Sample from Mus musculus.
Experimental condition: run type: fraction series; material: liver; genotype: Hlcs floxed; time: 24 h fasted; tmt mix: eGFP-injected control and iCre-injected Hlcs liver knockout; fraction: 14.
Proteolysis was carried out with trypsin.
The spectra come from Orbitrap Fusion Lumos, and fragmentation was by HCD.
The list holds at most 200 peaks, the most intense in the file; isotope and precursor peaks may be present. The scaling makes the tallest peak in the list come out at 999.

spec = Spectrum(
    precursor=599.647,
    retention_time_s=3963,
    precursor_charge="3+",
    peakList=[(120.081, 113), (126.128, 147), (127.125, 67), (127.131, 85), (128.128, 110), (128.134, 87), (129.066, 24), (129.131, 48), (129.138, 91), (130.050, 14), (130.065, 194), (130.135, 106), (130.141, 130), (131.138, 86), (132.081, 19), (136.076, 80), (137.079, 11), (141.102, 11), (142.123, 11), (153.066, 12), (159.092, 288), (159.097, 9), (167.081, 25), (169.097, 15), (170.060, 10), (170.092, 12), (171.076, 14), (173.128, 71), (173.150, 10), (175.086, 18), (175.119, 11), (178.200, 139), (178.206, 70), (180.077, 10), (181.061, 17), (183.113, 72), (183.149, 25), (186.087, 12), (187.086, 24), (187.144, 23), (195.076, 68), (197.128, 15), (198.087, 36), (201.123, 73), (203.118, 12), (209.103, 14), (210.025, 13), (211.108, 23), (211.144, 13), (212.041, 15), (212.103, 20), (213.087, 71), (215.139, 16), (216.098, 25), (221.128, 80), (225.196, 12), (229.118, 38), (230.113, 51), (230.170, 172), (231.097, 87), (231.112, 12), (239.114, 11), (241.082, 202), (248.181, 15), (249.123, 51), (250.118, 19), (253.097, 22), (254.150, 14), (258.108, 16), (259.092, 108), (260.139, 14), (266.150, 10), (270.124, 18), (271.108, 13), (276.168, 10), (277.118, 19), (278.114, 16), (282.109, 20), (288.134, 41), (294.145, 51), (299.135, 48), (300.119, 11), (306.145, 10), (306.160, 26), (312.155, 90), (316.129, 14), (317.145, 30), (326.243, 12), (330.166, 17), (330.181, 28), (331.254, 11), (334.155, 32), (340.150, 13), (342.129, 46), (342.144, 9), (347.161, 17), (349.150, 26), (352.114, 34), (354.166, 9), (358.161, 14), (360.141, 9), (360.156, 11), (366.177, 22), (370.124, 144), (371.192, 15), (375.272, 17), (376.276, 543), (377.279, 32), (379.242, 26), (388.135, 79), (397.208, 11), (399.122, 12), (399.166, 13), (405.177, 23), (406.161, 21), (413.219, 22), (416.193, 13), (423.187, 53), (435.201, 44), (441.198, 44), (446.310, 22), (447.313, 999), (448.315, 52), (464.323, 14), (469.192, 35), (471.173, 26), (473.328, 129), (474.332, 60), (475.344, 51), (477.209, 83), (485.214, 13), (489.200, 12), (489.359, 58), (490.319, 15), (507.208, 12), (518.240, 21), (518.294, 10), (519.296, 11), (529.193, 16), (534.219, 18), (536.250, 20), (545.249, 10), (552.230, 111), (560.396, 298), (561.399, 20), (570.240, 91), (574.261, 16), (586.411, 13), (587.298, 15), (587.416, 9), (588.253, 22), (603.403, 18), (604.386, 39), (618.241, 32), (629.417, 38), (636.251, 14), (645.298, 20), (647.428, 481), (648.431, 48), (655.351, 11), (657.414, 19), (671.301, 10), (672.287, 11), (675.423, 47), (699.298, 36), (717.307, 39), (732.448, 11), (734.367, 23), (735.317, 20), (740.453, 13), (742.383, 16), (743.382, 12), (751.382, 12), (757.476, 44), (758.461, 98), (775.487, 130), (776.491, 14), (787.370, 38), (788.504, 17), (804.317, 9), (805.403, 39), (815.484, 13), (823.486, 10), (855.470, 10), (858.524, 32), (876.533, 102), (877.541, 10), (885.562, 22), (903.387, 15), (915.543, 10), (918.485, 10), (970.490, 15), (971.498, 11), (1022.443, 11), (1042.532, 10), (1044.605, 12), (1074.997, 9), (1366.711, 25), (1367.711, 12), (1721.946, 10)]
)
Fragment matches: 447.313 is y2, 376.276 is y1, 647.428 is y4, 560.396 is y3, 159.092 is Imm-W, 241.082 is b2-18, 230.170 is tag ion, 126.128 is tag reporter, 370.124 is b3-18, 775.487 is y5, 130.141 is tag reporter, 120.081 is Imm-F, 128.128 is tag reporter, 259.092 is b2, 130.135 is tag reporter, 876.533 is y6, 758.461 is y5-17, 129.138 is tag reporter, 570.240 is b5-18, 312.155 is internal EVT-18, 128.134 is tag reporter, 231.097 is a2, 131.138 is tag reporter, 127.131 is tag reporter, 221.128 is internal TF-28, 388.135 is b3, 201.123 is internal VT, 183.113 is internal VT-18, 173.128 is internal VT-28, 127.125 is tag reporter, 448.315 is y2 isotope, 249.123 is internal TF, 230.113 is internal TQ, 129.131 is tag reporter, 299.135 is internal TQS-18, 648.431 is y4 isotope, 435.201 is internal TFW, 757.476 is y5-18, 288.134 is internal WT, 717.307 is b6-18, 629.417 is y4-18, 229.118 is internal EV, 198.087 is internal QS-18, 469.192 is b4-18, 858.524 is y6-18, 334.155 is internal FW, 377.279 is y1 isotope, 317.145 is internal TQS, 379.242 is y5-18^2+, 306.160 is internal FW-28, 216.098 is internal QS, 211.108 is internal EV-18, 588.253 is b5, 536.250 is internal TFWT, 212.103 is internal TQ-18, 735.317 is b6, 561.399 is y3 isotope, 270.124 is internal WT-18, 330.166 is internal EVT, 903.387 is b7-18, 776.491 is y5 isotope, 358.161 is internal EEV, 260.139 is internal WT-28, 416.193 is internal WTQ, 340.150 is internal EEV-18, 231.112 is internal TF-18, 1044.605 is y7-18, 1022.443 is b8, 877.541 is y6 isotope, 360.141 is a3
Best hit: EEEVTFWTQSLAK(+229.16) - 99%
Elemental formula: C79[13C]4H126N17[15N]O26 | Calculated monoisotopic mass: 1795.9195 Da | Share of listed intensity explained: 67% | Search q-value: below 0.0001 | Source protein: Carboxylesterase 1F (Ces1f, Q91WU0) | Observed mass: 1795.919 Da | Residues the ladder does not order: V4-T5